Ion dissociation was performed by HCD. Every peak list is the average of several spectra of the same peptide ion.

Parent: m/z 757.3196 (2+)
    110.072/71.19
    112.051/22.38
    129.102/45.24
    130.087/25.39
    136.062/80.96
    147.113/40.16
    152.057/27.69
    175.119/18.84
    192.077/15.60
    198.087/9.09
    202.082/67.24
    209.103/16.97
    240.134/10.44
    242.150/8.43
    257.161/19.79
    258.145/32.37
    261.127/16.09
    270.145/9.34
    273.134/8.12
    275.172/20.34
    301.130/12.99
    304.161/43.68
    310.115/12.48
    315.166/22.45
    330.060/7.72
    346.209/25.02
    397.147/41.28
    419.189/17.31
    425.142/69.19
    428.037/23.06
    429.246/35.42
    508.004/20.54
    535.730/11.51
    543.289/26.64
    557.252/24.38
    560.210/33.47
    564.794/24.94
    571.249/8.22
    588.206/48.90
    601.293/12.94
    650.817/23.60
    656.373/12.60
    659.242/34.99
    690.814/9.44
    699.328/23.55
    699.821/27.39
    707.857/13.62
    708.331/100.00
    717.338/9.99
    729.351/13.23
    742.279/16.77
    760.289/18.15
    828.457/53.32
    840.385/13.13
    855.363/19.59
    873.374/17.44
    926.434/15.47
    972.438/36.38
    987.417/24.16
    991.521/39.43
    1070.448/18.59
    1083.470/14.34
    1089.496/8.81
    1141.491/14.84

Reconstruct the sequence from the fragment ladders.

Since the precursor at m/z 757.3196 has charge 2+, its neutral mass is 1512.625 Da.

From a start of water plus a proton (19.018), the y ions read from the C-terminal end:
y1 147.113: +128.095 = K
y2 275.172: +128.059 = Q
y3 346.209: +71.037 = A
y ion 926.434: +580.225 = a gap that this step does not resolve
y ion 1089.496: +163.062 = Y
Going from the last y ion to the whole peptide (MH+): 424.14 = a gap that this step does not resolve

The b ladder begins at 1.007 (a proton) and is read from the N-terminus:
b ion 425.142: +424.135 = a gap that this step does not resolve
b ion 588.206: +163.064 = Y
b ion 659.242: +71.036 = A
b ion 760.289: +101.047 = T
b ion 873.374: +113.085 = L/I
b ion 987.417: +114.043 = N

From b 987.417, y 346.209 and the neutral mass: 181.01 = T(+79.97)

Combined: [424.135 Da]YATLNT(ph)AQK. These steps give only the mass of each gap. Leu and Ile weigh the same, so both are written L.

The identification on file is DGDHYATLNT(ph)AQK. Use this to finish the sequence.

DGDH accounts for the 424.135 gap (calc. 424.134).
Calculated mass 1512.625 Da; observed 1512.625 Da.

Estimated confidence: high, 99%
Annotation: prec-H3PO4++ 708.331 | imm(H) 110.072 | b(4) 425.142 | y(8)-H3PO4 828.457 | b(5) 588.206 | y(1)-H2O 129.102 | a(4) 397.147 | y(1) 147.113 | y(9)-H3PO4 991.521 | y(4)-H3PO4 429.246 | b(6) 659.242 | a(5) 560.210 | y(2)-NH3 258.145 | y(5)-H3PO4 543.289 | y(1)-NH3 130.087 | y(3) 346.209 | y(10)-H3PO4++ 564.794 | b(9) 987.417 | y(12)-H3PO4++ 650.817 | y(2) 275.172 | y(2)-H2O 257.161 | b(10)-H3PO4 1070.448 | b(7) 760.289 | b(8) 873.374 | b(7)-H2O 742.279 | y(8) 926.434 | b(11)-H3PO4 1141.491 | HY internal 301.130 | y(6)-H3PO4 656.373 | GDH internal 310.115 | b(10)-H3PO4++ 535.730 | y(9) 1089.496 | b(11)-H3PO4++ 571.249 | HY-CO internal 273.134